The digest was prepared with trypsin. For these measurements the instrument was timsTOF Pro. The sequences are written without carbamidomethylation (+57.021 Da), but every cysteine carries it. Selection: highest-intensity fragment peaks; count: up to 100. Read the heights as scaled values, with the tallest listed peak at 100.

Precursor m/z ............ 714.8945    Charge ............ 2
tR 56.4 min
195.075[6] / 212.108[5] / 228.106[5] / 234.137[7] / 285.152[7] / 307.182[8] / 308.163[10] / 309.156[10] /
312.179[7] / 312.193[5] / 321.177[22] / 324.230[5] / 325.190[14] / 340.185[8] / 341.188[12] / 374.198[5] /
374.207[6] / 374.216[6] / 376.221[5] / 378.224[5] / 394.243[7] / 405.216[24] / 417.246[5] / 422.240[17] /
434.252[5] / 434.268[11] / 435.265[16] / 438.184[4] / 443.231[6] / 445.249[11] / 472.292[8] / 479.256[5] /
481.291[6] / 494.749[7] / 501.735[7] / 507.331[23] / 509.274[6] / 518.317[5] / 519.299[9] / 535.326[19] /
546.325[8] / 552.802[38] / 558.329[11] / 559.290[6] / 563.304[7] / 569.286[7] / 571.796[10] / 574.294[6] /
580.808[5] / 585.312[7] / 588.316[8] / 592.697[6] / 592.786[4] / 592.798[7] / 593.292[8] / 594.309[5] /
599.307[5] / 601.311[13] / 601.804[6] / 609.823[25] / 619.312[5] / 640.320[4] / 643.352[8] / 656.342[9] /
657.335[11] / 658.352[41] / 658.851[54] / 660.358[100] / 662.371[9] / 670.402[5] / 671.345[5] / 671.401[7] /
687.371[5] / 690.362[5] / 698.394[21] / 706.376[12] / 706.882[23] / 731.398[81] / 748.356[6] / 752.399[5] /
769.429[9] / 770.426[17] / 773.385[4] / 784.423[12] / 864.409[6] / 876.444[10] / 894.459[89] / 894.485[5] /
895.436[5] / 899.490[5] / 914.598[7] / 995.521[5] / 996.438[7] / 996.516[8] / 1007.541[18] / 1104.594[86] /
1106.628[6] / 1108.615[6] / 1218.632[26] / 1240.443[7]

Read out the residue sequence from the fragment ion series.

The precursor, m/z 714.8945 with charge state 2+, has neutral mass 1427.774 Da.

Reading the y ions from the C-terminus, with water plus a proton (19.018) as the start:
y ion 321.177: +302.159 = a gap (residues unknown)
y ion 434.268: +113.091 = L/I
y ion 563.304: +129.036 = E
y ion 660.358: +97.054 = P
y ion 731.398: +71.040 = A
y ion 894.459: +163.061 = Y
y ion 1007.541: +113.082 = L/I
y ion 1104.594: +97.053 = P
y ion 1218.632: +114.038 = N
From the last y ion to the intact peptide (MH+): 210.15 = a gap that fits L/I + P (order open)

The b-ion series, read from the N-terminus, with a start of 1.007 (one proton):
b ion 325.190: +324.183 = a gap (residues unknown)
b ion 422.240: +97.050 = P
b ion 535.326: +113.086 = L/I
b ion 698.394: +163.068 = Y
b ion 769.429: +71.035 = A
b ion 995.521: +226.092 = a gap that fits E + P (order open)
b ion 1108.615: +113.094 = L/I
How far from the last b ion to MH+ minus water? 302.16 = a gap (residues unknown)

Together the steps give (210.15 Da)NPLYAPEL(302.159 Da), with each open stretch written as its mass. Mass does not tell L from I, so L stands for either.

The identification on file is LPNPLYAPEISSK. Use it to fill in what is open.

LP accounts for the 210.15 gap (calc. 210.137).
SSK accounts for the 302.159 gap (calc. 302.159).
The whole peptide comes to 1427.766 Da, against 1427.774 measured.

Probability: 0.99
What each peak is:
y6: 660.358
y8: 894.459
y10: 1104.594
y7: 731.398
y12++ isotope: 658.851
y12++: 658.352
y10++: 552.802
y11: 1218.632
y11++: 609.823
b4-NH3: 405.216
a5: 507.331
y3: 321.177
b6: 698.394
b5: 535.326
y9: 1007.541
b4: 422.240
b3: 325.190
y11-NH3++: 601.311
precursor-NH3++: 706.376
y4: 434.268
internal-PLYA: 445.249
y8-H2O: 876.444
b3-NH3: 308.163
internal-PNP: 309.156
internal-PNPLYA: 656.342
b7: 769.429
b3-H2O: 307.182
internal-PEI: 340.185
a4: 394.243
y5: 563.304
b10: 1108.615
internal-PLY: 374.207
internal-PLYAPE: 671.345
b9: 995.521
b7-NH3: 752.399